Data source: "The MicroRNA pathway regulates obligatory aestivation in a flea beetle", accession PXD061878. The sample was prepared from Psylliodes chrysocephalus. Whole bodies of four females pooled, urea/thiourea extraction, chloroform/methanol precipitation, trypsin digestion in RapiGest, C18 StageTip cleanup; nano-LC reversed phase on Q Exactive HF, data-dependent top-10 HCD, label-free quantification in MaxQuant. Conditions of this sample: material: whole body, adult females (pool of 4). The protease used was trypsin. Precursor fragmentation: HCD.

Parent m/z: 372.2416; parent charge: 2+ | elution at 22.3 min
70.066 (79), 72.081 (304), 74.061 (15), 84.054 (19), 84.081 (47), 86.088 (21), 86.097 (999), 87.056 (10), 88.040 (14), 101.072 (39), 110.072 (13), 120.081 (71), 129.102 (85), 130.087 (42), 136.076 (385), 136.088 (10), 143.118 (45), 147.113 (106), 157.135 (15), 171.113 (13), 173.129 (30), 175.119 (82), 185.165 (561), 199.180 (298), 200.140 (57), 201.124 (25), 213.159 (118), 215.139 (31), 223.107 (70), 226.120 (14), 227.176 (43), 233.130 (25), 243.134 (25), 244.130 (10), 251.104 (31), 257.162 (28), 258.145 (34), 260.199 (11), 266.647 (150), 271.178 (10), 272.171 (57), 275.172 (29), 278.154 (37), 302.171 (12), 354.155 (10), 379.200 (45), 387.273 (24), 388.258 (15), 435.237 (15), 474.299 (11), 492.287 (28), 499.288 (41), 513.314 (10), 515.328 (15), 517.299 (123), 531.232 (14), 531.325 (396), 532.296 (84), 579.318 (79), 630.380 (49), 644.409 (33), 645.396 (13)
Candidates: {"VIGSVIR": 0.98}
Mods: none; Chemical formula: C33H62N10O9; Calculated mass: 742.4701 Da; Mass error: -2.0 ppm; Matched intensity: 53%; Cleavages seen: 5 of 6; Precursor neutral mass: 742.469 Da; Stretches of unproven order: V5-I6
Annotated peaks: 86.097: imm. L/I, 185.165: a2, 531.325: y5, 72.081: imm. V, 213.159: b2, 175.119: y1, 143.118: int IG-CO, 258.145: int IGS, 644.409: y6, 257.162: y5-H2O^2, 387.273: y3, 226.120: int GSV-H2O, 171.113: int IG, 474.299: y4, 513.314: y5-H2O, 271.178: y2-NH3, 244.130: int GSV